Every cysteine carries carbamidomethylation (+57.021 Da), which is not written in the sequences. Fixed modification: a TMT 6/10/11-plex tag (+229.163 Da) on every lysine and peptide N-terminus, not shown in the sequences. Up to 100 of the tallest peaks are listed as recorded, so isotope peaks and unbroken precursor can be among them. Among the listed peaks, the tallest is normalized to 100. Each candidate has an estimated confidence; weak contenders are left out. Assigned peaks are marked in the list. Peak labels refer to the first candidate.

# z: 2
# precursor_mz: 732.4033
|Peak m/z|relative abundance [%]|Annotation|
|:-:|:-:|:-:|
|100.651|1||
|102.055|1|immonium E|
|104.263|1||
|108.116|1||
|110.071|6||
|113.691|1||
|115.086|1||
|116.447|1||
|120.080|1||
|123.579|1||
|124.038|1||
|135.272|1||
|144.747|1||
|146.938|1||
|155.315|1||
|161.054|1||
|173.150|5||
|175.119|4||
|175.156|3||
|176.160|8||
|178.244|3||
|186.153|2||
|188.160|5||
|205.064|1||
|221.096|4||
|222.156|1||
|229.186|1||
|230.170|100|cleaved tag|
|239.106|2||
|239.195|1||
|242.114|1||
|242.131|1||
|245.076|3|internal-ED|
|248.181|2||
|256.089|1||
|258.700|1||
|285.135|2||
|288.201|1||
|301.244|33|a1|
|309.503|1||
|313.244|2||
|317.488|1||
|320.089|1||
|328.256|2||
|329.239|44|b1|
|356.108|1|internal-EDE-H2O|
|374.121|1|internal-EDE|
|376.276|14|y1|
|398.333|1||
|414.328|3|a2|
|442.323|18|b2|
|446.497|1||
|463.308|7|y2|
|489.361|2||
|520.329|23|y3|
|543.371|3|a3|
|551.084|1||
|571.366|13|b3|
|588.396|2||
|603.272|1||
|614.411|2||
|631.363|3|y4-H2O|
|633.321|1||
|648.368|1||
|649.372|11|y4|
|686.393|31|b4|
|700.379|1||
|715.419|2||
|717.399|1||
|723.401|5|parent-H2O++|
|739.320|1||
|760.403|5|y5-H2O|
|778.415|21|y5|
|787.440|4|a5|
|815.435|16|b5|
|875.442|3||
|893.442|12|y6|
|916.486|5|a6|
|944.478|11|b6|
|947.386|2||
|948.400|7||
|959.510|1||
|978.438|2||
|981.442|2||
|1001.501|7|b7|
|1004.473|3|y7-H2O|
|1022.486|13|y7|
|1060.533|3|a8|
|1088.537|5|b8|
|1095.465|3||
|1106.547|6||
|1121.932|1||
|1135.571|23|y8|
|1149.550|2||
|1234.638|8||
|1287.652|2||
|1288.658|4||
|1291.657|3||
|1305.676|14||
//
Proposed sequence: VLEDEEGSK (0.99)
Calculated monoisotopic mass: 1462.7921 Da
Precursor mass error: -0.0 ppm
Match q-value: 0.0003
Protein match: Exosome complex component RRP42 (EXOSC7, Q15024)
Location: 170-178
Taxon: Homo sapiens

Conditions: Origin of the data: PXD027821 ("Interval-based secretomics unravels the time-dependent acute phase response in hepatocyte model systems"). The sample was prepared from Homo sapiens. Proteins were digested with trypsin. These spectra were measured on Q Exactive.